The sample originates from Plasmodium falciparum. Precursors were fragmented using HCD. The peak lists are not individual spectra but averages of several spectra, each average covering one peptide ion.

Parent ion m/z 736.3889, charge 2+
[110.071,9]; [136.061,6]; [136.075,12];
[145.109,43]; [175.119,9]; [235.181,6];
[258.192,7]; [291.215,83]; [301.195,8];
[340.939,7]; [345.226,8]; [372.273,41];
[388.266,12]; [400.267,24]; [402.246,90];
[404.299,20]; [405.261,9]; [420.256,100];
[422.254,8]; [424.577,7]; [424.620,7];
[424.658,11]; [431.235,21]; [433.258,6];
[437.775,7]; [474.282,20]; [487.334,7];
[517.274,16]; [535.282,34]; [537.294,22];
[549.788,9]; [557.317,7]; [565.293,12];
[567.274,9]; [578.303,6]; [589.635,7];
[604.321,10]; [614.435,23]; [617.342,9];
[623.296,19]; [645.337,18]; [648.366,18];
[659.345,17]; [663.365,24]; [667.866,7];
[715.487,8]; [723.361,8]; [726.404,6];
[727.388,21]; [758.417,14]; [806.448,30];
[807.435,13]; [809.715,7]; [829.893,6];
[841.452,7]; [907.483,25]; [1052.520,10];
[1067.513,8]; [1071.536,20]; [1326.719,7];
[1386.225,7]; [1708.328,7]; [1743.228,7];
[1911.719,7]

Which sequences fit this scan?
(+144.10)-LFC(+57.02)TGTIDEK(+144.10) - very high, 99%

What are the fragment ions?
mz,ion
145.109,tag ion
258.192,b1
291.215,y1
402.246,y2-H2O
405.261,b2
420.256,y2
517.274,y3-H2O
535.282,y3
537.294,a3
565.293,b3
648.366,y4
723.361,b5
727.388,parent-H2O²⁺
907.483,y7
1052.520,b8
1067.513,y8

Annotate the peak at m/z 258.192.
You are looking at b1 at m/z 258.192, which corresponds to the first residue (L), charge 1+.

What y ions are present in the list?
y1, y2, y3, y4, y7 and y8.

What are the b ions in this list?
b1, b2, b3, b5 and b8.